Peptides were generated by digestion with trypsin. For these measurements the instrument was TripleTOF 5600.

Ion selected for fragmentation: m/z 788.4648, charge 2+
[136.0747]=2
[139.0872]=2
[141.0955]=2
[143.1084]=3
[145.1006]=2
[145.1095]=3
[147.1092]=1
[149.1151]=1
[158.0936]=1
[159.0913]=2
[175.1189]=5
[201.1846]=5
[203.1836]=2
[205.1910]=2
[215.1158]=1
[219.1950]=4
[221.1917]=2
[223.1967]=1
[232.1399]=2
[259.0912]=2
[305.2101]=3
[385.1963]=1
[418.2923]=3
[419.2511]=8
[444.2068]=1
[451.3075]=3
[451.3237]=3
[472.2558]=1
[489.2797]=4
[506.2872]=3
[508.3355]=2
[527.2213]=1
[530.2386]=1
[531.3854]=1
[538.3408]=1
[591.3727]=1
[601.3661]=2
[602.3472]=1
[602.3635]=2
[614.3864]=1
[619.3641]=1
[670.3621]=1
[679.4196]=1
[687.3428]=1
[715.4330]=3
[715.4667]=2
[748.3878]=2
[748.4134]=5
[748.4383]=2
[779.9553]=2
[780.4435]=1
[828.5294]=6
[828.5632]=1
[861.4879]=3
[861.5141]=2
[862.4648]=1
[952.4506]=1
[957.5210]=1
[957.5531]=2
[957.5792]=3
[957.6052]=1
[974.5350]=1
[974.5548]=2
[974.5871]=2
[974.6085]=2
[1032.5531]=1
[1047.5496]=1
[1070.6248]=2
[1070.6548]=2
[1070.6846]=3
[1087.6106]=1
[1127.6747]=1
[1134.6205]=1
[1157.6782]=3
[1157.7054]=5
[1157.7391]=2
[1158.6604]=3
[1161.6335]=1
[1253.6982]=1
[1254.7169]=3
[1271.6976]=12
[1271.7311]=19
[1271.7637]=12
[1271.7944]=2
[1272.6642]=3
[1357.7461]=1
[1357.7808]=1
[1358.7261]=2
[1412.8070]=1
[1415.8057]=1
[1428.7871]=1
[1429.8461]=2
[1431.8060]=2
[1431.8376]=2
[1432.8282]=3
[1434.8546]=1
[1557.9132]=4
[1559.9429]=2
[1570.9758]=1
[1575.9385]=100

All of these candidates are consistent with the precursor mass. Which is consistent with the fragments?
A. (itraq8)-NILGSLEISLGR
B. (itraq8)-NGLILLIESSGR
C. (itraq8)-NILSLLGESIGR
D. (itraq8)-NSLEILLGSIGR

(itraq8)-NSLEILLGSIGR (D). Per candidate, the matched b and y ions number 4 for A, 4 for B, 4 for C and 15 for D.

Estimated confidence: 99%
Assigned peaks:
ion	m/z
y1-NH3	158.0936
y1	175.1189
y2-NH3	215.1158
y2	232.1399
cleaved tag	305.2101
b1	419.2511
y5-NH3	472.2558
y5	489.2797
b2	506.2872
a3	591.3727
b3-H2O	601.3661
b3-NH3	602.3472
y6	602.3635
b3	619.3641
y7	715.4330
b4	748.4134
p-NH3^2+	779.9553
y8	828.5294
b5	861.4879
b6-NH3	957.5531
y9	957.5792
b6	974.5871
y10	1070.6548
b8-NH3	1127.6747
y11	1157.6782
p	1575.9385